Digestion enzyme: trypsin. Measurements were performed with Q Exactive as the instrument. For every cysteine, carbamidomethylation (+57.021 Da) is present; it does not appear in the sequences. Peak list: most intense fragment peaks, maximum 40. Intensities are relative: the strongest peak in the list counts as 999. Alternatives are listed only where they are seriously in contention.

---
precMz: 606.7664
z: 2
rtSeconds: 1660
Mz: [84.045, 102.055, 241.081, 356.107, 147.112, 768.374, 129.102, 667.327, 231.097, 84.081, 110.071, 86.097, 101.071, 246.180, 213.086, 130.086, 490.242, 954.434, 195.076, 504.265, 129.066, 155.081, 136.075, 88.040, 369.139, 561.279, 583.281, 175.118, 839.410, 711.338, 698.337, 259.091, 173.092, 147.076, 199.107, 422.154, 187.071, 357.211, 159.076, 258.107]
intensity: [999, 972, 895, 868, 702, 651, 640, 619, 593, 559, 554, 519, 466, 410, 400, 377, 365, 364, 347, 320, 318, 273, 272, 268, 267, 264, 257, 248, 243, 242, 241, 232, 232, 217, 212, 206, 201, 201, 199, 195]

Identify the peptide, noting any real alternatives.
EEDATYEEVK [99%]

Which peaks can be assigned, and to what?
147.112 (y1 +K) | 246.180 (y2 +V) | 504.265 (y4 +EE) | 667.327 (y5 +Y) | 768.374 (y6 +T) | 839.410 (y7 +A) | 954.434 (y8 +D) | 259.091 (b2 +EE) | 129.102 (y1-H2O) | 130.086 (y1-NH3) | 357.211 (y3-H2O) | 241.081 (b2-H2O) | 356.107 (b3-H2O) | 102.055 (a1) | 231.097 (a2) | 155.081 (int AT-H2O) | 159.076 (int DA-CO) | 173.092 (int AT) | 187.071 (int DA) | 422.154 (int YEE) | 84.045 (imm(E-H2O)) | 84.081 (imm(K-NH3)) | 88.040 (imm(D)) | 136.075 (imm(Y))

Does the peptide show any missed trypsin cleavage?
Missed sites: 0.

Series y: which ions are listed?
y1, y2, y4, y5, y6, y7 and y8.

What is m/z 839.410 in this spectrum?
m/z 839.410 is identified as y7, representing the last 7 residues (ATYEEVK), charge 1+.